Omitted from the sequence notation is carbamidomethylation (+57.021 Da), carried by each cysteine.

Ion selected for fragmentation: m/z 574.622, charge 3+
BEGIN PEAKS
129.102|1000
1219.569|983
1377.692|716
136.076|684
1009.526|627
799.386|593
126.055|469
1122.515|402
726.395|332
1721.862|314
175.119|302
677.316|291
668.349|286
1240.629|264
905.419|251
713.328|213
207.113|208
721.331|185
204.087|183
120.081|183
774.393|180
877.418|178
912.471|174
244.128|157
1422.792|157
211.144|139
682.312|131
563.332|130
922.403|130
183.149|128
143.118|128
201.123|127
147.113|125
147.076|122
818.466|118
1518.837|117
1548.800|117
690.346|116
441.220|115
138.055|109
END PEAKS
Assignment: YKGSNYPIMNLHER
Confidence: 90%
Bonds covered: 6 of 13 | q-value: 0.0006 | Source protein: ethanolamine-phosphate cytidylyltransferase (NEMVEDRAFT_v1g175500, A7SY83) | Residues: 247-260 | Organism: Nematostella vectensis | Measured neutral mass: 1720.844 Da | Order not shown by the fragments: Y1-Y6, N10-L11, H12-E13
Fragment annotation: 136.076 Imm-Y | 175.119 y1 | 441.220 y3 | 668.349 y5 | 713.328 b6 | 799.386 y6 | 912.471 y7 | 1009.526 y8

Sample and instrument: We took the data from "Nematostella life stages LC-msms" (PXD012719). This sample is of Nematostella vectensis origin. Proteins were cut into peptides with trypsin. MS/MS acquired on Q Exactive. The software merged each recognised isotope cluster into one peak at charge 1.